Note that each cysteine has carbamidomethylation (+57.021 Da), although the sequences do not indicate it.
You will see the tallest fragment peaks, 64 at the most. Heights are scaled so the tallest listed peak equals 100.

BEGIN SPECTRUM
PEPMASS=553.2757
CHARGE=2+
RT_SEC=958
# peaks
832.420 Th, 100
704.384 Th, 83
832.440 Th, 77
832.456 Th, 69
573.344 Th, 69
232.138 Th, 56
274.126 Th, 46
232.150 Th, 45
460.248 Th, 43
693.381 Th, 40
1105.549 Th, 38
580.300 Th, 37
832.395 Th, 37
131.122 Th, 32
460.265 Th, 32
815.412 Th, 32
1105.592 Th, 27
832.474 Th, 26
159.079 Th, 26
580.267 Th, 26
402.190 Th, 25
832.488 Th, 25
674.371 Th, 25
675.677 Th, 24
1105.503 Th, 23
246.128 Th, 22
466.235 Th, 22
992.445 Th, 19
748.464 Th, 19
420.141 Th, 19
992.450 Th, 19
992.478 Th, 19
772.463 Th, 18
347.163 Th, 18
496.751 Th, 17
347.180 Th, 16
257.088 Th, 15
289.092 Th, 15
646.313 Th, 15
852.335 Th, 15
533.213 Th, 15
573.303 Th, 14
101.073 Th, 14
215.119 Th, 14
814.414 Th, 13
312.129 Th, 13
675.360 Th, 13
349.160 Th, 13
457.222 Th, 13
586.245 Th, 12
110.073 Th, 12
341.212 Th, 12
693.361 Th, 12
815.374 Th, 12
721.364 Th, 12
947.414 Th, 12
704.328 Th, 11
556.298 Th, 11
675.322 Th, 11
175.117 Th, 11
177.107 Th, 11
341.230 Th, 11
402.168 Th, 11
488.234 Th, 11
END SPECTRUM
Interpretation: LCQMLLDGR, probability 0.99
Calculated mass: 1104.5420 Da | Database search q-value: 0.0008 | Taxon: Penaeus vannamei | Order taken from the database: none
What each peak is: 175.117 [y1], 232.138 [y2], 347.163 [y3], 460.248 [y4], 573.344 [y5], 704.384 [y6], 832.440 [y7], 992.478 [y8], 274.126 [b2], 402.190 [b3], 533.213 [b4], 646.313 [b5], 215.119 [y2-17], 556.298 [y5-17], 814.414 [y7-18], 815.412 [y7-17], 488.234 [y8-17^2], 246.128 [a2], 1105.549 [parent], 420.141 [internal CQM], 101.073 [immonium Q]

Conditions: The sample derives from Penaeus vannamei. The sample: material: hemolymph. Peptides were produced with trypsin as the protease. Acquired on TripleTOF 5600.